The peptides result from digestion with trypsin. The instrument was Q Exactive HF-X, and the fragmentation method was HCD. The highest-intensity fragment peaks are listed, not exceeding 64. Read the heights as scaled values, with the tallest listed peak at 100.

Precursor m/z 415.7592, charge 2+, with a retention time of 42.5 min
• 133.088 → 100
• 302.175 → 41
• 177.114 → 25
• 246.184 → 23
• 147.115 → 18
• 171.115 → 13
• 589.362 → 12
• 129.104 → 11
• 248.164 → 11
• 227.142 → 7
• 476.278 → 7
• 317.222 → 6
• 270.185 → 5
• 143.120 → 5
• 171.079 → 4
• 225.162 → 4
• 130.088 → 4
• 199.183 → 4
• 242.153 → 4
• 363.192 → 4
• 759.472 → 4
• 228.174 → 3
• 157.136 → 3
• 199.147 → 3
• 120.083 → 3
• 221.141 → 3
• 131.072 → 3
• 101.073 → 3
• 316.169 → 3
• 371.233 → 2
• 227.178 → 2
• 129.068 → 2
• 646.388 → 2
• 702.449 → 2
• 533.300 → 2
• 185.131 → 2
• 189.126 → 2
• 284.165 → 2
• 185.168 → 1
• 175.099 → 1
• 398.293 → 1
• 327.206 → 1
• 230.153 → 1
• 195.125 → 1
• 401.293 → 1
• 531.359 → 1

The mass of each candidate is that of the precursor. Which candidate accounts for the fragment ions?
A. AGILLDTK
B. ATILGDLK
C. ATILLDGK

Final answer: A, AGILLDTK. Counting the matched b and y ions gives 9 for A, 2 for B and 2 for C.

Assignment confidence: 0.99
Identified fragments:
147.115  y1
589.362  y5
129.104  y1-H2O
248.164  y2
476.278  y4
130.088  y1-NH3
242.153  b3
363.192  y3
759.472  y7
101.073  a2
371.233  y7-H2O 2+
129.068  b2
702.449  y6
230.153  y2-H2O